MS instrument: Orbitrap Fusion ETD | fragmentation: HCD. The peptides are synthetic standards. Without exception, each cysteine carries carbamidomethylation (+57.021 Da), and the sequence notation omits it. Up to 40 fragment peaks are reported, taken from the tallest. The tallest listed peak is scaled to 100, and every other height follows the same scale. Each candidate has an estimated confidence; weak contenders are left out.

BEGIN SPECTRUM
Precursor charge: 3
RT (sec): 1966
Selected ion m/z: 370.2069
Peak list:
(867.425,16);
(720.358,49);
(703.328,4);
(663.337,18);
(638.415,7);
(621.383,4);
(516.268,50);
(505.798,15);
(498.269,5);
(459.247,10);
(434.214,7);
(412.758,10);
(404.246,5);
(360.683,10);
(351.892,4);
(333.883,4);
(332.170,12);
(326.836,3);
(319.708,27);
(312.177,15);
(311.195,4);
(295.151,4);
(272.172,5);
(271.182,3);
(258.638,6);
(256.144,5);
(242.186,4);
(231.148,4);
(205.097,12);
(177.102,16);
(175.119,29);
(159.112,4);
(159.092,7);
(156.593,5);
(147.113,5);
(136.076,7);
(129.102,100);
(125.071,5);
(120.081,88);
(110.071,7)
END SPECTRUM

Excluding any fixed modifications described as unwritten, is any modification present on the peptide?
Modifications to report: none.

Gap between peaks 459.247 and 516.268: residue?
A difference of 57.021 is observed; it matches glycine (G), residue mass 57.021.

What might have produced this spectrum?
#1 LKFGFGFHR: very high

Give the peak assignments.
Imm-F 120.081
y4 516.268
y6 720.358
y1 175.119
y5 663.337
internal-FG-CO 177.102
y7 867.425
y2 312.177
internal-FG 205.097
y5++ 332.170
y3 459.247
y6++ 360.683
Imm-H 110.071
y7++ 434.214
y4++ 258.638
y2++ 156.593
y8++ 498.269
y6-NH3 703.328
b2 242.186
y2-NH3 295.151